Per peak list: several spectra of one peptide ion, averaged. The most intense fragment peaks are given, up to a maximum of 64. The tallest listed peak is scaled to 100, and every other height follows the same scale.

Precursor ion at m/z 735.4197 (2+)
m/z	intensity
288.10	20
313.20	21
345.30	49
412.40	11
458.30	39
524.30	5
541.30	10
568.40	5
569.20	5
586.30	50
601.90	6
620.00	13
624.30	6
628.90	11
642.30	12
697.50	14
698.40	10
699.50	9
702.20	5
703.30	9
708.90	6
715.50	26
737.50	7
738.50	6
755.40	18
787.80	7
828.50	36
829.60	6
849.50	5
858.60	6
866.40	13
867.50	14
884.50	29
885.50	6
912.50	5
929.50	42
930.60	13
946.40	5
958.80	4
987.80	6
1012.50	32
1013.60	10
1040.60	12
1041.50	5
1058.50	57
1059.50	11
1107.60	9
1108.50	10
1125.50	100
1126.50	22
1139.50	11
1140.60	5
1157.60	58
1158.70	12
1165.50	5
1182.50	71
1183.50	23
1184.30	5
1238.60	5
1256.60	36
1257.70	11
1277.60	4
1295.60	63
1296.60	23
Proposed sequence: NVVVETLEQLGIR (confident, 99%)
Molecular formula: C64H112N18O21; Monoisotopic mass: 1468.8249 Da; Explained intensity: 89%; Organism: Escherichia coli; Order taken from the database: N1-V2
Ions assigned: 288.10 (y2), 345.30 (y3), 458.30 (y4), 586.30 (y5), 715.50 (y6), 828.50 (y7), 929.50 (y8), 1058.50 (y9), 1157.60 (y10), 1256.60 (y11), 628.90 (y11^2+), 313.20 (b3), 412.40 (b4), 541.30 (b5), 642.30 (b6), 755.40 (b7), 884.50 (b8), 1012.50 (b9), 1125.50 (b10), 1182.50 (b11), 1295.60 (b12), 568.40 (y5-H2O), 569.20 (y5-NH3), 912.50 (y8-NH3), 1040.60 (y9-H2O), 1238.60 (y11-H2O), 620.00 (y11-H2O^2+), 524.30 (b5-NH3), 624.30 (b6-H2O), 737.50 (b7-H2O), 866.40 (b8-H2O), 867.50 (b8-NH3), 1107.60 (b10-H2O), 1108.50 (b10-NH3), 1165.50 (b11-NH3), 1277.60 (b12-H2O), 829.60 (y7 isotope), 885.50 (b8 isotope), 930.60 (y8 isotope), 1013.60 (b9 isotope), 1059.50 (y9 isotope), 1126.50 (b10 isotope), 1158.70 (y10 isotope), 1183.50 (b11 isotope), 1257.70 (y11 isotope), 1296.60 (b12 isotope)

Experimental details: The biological source of the sample is Escherichia coli. The fragments were produced by CID. The fragment scans are low resolution (about ±0.5 m/z).